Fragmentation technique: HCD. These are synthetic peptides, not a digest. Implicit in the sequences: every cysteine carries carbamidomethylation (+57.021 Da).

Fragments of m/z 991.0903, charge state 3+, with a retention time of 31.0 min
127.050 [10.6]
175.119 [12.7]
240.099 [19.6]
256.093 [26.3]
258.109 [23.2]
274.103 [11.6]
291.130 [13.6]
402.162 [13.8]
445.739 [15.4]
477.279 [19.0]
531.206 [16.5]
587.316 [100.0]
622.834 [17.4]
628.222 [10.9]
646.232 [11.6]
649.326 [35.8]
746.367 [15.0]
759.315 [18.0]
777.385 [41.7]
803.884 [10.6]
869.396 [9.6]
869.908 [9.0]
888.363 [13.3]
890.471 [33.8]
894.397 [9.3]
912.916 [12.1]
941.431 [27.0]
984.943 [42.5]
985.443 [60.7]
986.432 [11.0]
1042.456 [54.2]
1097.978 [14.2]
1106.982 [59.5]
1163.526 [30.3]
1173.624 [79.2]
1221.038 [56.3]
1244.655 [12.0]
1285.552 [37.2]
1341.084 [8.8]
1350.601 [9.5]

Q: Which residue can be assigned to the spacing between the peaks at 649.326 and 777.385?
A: Gap of 128.059 observed, consistent with residue mass 128.059 for glutamine (Q).

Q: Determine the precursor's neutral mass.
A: It is 2970.249 Da, since (m/z − 1.00728) × 3 gives that value.

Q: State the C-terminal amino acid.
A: Arginine, symbol R.

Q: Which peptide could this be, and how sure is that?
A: GSEQEDLEDSGSMDCSAPSVIQGDSSKR [99%]

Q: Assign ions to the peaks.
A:
y1: 175.119
y4: 477.279
y6: 649.326
y7: 777.385
y8: 890.471
y8++: 445.739
y11: 1173.624
y11++: 587.316
y12: 1244.655
y12++: 622.834
y14++: 746.367
y15++: 803.884
y16++: 869.396
y17++: 912.916
y18++: 941.431
y19++: 984.943
y20++: 1042.456
y21++: 1106.982
y22++: 1163.526
y23++: 1221.038
y24++: 1285.552
b3: 274.103
b4: 402.162
b5: 531.206
b6: 646.232
b7: 759.315
b8: 888.363
y21-H2O++: 1097.978
y25-NH3++: 1341.084
b2-H2O: 127.050
b3-H2O: 256.093
b6-H2O: 628.222
internal-EQ-H2O: 240.099
internal-EQ: 258.109
y19++ M+1: 985.443

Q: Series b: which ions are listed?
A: b3, b4, b5, b6, b7 and b8.

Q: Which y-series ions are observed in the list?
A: y1, y4, y6, y7, y8, y11, y12, y14, y15, y16, y17, y18, y19, y20, y21, y22, y23 and y24.

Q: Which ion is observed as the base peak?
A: That's y11++ at m/z 587.316, in other words the last 11 residues (PSVIQGDSSKR), charge 2+.

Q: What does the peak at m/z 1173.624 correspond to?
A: The identity of the m/z 1173.624 peak is y11: the last 11 residues (PSVIQGDSSKR), charge 1+.